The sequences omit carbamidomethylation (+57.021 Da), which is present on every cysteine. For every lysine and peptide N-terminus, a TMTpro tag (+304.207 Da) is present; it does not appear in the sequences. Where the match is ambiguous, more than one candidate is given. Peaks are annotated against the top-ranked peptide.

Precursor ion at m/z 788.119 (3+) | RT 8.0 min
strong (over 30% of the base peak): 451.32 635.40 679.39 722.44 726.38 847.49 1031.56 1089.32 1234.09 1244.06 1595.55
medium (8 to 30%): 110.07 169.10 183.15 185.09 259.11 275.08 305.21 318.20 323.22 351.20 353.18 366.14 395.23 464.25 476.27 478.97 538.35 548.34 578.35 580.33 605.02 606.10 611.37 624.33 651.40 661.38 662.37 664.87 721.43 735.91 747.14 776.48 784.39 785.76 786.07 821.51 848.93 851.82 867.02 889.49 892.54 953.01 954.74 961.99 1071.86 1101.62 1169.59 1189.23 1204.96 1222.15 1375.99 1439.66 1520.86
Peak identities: 451.32 -> y1, 538.35 -> y2, 635.40 -> y3, 318.20 -> y3^2, 722.44 -> y4, 821.51 -> y5, 892.54 -> y6, 580.33 -> b3, 679.39 -> b4, 847.49 -> b6, 1031.56 -> b8, 661.38 -> b4-18, 651.40 -> a4, 353.18 -> internal PAPS, 395.23 -> internal PSPL, 305.21 -> whole tag
Putative IDs:
  SSTVPAPSPLSAAAVSPSK | 99%
Elemental formula: C92[13C]14H178N22[15N]4O33; Calculated mass: 2361.3401 Da; Intensity explained: 41%; Bonds covered: 10 of 18; Measured neutral mass: 2361.335 Da

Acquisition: Sample from Homo sapiens. Sample details: run type: fraction series; material: spinal cord tissue; extract: high-pH reversed-phase peptide fraction; fraction: 23. Proteins were digested with trypsin. Measured on Orbitrap Astral (HCD).